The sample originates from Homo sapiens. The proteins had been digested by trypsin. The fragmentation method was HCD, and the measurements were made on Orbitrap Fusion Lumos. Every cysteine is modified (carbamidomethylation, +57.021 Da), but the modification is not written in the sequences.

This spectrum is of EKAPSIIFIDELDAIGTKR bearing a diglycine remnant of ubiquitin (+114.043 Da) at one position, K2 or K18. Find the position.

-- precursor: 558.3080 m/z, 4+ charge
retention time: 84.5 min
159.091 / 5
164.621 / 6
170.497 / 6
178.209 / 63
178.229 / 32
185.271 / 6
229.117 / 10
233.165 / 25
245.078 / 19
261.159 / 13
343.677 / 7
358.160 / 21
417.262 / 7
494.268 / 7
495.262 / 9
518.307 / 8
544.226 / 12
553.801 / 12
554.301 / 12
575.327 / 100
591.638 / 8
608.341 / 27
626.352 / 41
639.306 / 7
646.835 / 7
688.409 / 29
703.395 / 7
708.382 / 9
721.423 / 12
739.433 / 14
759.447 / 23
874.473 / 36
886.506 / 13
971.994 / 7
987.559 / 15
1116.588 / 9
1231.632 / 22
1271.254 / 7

Supporting ion data: y4+ at 575.327, b6+ at 626.352 and y7+ at 874.473. Fit: K18, not K2. The modification is placed on K18, which gives EKAPSIIFIDELDAIGTK(gg)R.

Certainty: 99%
Assignments: {"internal-ID": 229.117, "internal-IF-CO": 233.165, "internal-DE": 245.078, "internal-IF": 261.159, "internal-IDE": 358.160, "y2+": 417.262, "b5-H2O+": 495.262, "y3+": 518.307, "prec-H2O++++": 553.801, "y4+": 575.327, "b6-H2O+": 608.341, "b6+": 626.352, "y5+": 688.409, "b7-H2O+": 721.423, "b7+": 739.433, "y6+": 759.447, "y7+": 874.473, "b8+": 886.506, "y8+": 987.559, "y9+": 1116.588, "y10+": 1231.632}